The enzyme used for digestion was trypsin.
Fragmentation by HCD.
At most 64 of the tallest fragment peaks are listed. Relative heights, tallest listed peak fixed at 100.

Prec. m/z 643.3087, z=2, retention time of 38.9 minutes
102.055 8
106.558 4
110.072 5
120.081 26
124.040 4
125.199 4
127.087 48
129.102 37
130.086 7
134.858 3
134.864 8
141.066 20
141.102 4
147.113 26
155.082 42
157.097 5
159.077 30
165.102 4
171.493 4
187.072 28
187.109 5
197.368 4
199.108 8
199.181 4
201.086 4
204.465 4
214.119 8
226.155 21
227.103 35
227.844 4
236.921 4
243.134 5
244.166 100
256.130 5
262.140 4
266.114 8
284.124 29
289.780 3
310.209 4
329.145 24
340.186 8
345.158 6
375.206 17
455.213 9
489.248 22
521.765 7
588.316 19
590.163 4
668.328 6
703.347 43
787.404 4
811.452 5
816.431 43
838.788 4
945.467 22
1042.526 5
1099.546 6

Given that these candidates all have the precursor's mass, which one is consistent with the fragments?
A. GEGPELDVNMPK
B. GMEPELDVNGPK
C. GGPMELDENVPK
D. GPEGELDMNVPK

Candidate A. How many b and y ions match? 12 for A, 2 for B, 2 for C and 8 for D.

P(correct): 0.99
Assignments: 147.113 = y1 +K, 244.166 = y2 +P, 375.206 = y3 +M, 489.248 = y4 +N, 588.316 = y5 +V, 703.347 = y6 +D, 816.431 = y7 +L, 945.467 = y8 +E, 1042.526 = y9 +P, 521.765 = y9 2+, 1099.546 = y10 +G, 187.072 = b2 +GE, 129.102 = y1-H2O, 130.086 = y1-NH3, 226.155 = y2-H2O, 159.077 = a2, 127.087 = int(GP-CO), 155.082 = int(GP), 199.108 = int(PE-CO), 214.119 = int(VN), 227.103 = int(PE), 243.134 = int(EL), 266.114 = int(EGP-H2O), 284.124 = int(EGP), 329.145 = int(DVN), 340.186 = int(PEL), 345.158 = int(VNM), 455.213 = int(PELD), 668.328 = int(PELDVN), 102.055 = imm(E)